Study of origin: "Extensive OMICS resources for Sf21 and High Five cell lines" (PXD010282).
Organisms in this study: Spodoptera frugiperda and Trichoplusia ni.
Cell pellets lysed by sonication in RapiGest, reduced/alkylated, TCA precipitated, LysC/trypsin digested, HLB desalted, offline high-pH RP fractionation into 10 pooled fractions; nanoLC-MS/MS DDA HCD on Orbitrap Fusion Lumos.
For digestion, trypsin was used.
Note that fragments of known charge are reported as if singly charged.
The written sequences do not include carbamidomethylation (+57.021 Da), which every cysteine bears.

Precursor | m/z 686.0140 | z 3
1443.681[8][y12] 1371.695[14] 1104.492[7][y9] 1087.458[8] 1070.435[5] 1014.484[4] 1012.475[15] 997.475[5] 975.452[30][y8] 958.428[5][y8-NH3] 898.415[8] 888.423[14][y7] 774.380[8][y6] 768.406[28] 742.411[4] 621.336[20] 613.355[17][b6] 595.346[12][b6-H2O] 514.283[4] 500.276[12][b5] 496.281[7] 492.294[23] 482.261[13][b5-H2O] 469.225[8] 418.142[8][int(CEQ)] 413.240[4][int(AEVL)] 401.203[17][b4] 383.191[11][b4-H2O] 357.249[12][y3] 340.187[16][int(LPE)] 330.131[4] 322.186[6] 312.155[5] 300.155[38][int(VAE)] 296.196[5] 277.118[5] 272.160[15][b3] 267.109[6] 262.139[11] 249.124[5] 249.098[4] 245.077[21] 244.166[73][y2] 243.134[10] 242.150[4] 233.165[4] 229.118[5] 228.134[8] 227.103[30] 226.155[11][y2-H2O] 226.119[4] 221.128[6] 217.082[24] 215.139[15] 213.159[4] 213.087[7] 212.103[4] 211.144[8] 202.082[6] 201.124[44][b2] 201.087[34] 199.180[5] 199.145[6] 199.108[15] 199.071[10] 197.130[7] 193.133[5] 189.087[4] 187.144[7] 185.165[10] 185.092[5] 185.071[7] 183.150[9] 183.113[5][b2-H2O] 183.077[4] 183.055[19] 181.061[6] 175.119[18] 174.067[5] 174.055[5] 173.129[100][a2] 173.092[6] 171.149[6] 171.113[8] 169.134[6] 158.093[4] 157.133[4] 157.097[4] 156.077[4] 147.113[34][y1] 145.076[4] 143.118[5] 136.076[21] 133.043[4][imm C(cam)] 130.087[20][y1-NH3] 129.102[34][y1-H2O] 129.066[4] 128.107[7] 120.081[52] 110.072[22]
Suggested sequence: TVAEVLPELESNCEQLPK
Reliability: secure, 99%
PTMs: only the fixed ones | Formula: C88H146N22O32S | Calculated monoisotopic mass: 2055.0194 Da | Precursor error: +0.4 ppm | Backbone bonds with an ion: 12 of 17 | Organism: Spodoptera frugiperda | Precursor neutral mass: 2055.020 Da | Order not fixed by the main ion series: T1-V2, P7-L9, C13-Q15